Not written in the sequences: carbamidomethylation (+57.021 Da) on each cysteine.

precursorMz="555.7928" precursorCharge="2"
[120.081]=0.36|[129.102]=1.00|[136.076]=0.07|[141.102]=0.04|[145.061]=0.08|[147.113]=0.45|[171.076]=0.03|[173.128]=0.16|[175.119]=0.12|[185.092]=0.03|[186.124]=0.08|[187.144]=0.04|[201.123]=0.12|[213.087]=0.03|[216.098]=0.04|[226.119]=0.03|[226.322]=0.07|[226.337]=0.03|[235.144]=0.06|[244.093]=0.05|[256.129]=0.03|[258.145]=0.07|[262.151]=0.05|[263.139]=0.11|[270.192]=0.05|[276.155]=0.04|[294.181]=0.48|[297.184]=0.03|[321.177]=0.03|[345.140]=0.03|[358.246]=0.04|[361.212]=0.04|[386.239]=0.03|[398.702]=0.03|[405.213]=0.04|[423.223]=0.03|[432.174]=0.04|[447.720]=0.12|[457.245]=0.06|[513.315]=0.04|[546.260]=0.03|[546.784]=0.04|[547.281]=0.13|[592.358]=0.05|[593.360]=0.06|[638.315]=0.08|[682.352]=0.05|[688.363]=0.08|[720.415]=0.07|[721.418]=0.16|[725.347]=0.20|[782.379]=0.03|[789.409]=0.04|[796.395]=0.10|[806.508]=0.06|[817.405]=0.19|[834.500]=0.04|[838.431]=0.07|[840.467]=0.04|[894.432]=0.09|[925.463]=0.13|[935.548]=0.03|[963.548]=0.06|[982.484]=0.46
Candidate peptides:
1. KGSLSTNEFK (almost certain)
Modifications: none; Cleavages seen: 8 of 9; Order not fixed by the main ion series: T6-N7
Labelled peaks:
129.102	y1-H2O
294.181	y2
982.484	y9
147.113	y1
120.081	immonium F
725.347	y6
817.405	b8
173.128	internal SL-CO
925.463	y8
547.281	precursor-NH3++
201.123	internal SL
145.061	internal GS
186.124	b2
688.363	b7
638.315	y5
838.431	y7
258.145	internal GSL
244.093	internal NE
216.098	internal TN
789.409	a8
358.246	a4
405.213	y3-H2O
546.784	precursor-H2O++
432.174	internal STNE
256.129	b3-NH3
423.223	y3
386.239	b4
345.140	internal TNE

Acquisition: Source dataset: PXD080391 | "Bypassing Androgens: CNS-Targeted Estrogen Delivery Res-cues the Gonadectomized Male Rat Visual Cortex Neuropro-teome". Origin (species): Rattus norvegicus. The study asks how androgen deprivation by orchiectomy changes the visual cortex proteome of male Brown Norway rats. It also tests whether brain-targeted estradiol delivery from DHED prodrug eye drops reverses these changes. The discovery comparison is intact (naive) versus orchiectomized rats, n=5 each; a second set compares orchiectomized rats given DHED or vehicle eye drops for 21 days. Enzymatic digestion was performed using trypsin. These spectra were measured on Orbitrap Exploris 480.